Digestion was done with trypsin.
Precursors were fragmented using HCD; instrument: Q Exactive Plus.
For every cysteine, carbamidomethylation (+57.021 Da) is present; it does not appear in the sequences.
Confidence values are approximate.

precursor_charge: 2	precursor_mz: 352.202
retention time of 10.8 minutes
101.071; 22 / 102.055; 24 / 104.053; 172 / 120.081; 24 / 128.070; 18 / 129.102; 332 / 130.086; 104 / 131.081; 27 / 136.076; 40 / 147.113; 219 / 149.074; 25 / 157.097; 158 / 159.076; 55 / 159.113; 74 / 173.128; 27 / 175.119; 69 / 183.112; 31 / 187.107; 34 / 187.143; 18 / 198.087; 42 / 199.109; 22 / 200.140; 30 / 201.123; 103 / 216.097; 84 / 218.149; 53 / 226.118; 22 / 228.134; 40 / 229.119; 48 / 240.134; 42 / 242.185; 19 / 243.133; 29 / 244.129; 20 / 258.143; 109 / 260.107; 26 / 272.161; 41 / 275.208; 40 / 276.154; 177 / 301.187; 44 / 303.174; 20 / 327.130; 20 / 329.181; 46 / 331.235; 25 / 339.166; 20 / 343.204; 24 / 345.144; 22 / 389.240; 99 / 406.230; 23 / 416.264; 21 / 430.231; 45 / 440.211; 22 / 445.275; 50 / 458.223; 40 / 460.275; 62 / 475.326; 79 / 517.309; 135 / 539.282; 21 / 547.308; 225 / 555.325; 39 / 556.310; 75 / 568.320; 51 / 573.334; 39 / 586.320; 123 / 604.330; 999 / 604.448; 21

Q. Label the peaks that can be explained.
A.
y1 147.113
y2 276.154
y3 389.240
y4 460.275
y5 547.308
y6 604.330
b2 157.097
b3 244.129
y1-NH3 130.086
y2-H2O 258.143
y6-H2O 586.320
b3-H2O 226.118
b6-H2O 539.282
a2 129.102
internal SA-CO 131.081
internal SA 159.076
internal GSA-H2O 198.087
internal GSA 216.097
internal LE 243.133
internal SAL 272.161
internal GSAL 329.181
immonium E 102.055

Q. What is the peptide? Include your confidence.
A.
#1 VGSALEK, probability 0.99

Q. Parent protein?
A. Uncharacterized protein (Mp_6g14820, A0AAF6BS44), residues 112 to 118; the same sequence is also encoded elsewhere (other genes: 1).